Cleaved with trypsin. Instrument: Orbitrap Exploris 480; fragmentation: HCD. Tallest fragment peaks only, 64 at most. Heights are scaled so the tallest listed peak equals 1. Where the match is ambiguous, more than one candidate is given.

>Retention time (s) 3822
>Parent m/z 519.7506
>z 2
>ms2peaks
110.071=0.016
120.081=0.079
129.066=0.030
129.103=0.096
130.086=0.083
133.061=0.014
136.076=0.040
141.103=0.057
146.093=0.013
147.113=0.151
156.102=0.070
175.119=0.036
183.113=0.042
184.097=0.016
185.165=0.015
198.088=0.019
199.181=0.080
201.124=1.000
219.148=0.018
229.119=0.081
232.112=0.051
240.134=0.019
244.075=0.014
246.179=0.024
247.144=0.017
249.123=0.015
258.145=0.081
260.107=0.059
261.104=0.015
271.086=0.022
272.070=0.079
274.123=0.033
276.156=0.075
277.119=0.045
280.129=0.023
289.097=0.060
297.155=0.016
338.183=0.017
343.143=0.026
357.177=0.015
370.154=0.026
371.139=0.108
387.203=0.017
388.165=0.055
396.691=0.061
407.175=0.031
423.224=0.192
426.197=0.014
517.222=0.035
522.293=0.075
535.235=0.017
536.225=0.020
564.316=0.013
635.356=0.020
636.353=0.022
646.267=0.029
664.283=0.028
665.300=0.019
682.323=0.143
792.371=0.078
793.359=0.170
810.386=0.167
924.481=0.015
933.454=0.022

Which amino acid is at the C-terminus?
Lysine (K)

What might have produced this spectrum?
DIQC(+57.02)VFEK 0.99

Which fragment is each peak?
147.113,y1
276.156,y2
423.224,y3
522.293,y4
682.323,y5
810.386,y6
229.119,b2
357.177,b3
129.103,y1-H2O
130.086,y1-NH3
258.145,y2-H2O
665.300,y5-NH3
792.371,y6-H2O
793.359,y6-NH3
396.691,y6-H2O++
201.124,a2
219.148,int(VF-CO)
232.112,int(C(+57.02)V-CO)
247.144,int(VF)
249.123,int(FE-CO)
260.107,int(C(+57.02)V)
261.104,int(QC(+57.02)-CO)
277.119,int(FE)
289.097,int(QC(+57.02))
388.165,int(QC(+57.02)V)
407.175,int(C(+57.02)VF)
535.235,int(QC(+57.02)VF)
120.081,imm F